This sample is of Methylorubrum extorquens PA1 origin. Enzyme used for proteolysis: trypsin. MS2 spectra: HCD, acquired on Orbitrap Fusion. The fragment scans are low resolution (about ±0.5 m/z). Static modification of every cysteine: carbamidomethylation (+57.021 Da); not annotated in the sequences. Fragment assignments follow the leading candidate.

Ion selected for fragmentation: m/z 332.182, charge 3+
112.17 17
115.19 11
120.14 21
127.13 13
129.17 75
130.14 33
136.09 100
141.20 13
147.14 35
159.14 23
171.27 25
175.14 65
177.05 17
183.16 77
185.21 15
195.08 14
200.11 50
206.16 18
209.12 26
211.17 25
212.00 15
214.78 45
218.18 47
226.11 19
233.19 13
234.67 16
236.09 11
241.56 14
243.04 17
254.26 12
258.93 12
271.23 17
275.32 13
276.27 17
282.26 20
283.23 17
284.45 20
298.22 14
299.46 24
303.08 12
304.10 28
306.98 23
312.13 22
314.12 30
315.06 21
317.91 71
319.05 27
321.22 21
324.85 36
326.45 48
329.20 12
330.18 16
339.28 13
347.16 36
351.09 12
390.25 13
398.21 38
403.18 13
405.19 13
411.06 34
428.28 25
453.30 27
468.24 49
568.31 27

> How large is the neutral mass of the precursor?
The neutral mass is 993.524 Da, from (m/z − 1.00728) × 3.

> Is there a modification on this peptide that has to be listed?
The answer is yes: carbamylation on the N-terminus.

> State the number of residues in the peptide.
A total of 7 residues.

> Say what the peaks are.
- 120.14: immonium F
- 136.09: immonium Y
- 175.14: y1
- 200.11: b1
- 214.78: y3++
- 324.85: y5++
- 326.45: p-H2O+++
- 329.20: b2-H2O
- 347.16: b2
- 398.21: y6++
- 411.06: b6++
- 428.28: y3

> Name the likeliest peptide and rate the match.
(carb)-RFYGPRR
Chance of being right: 90%
Other possibilities: -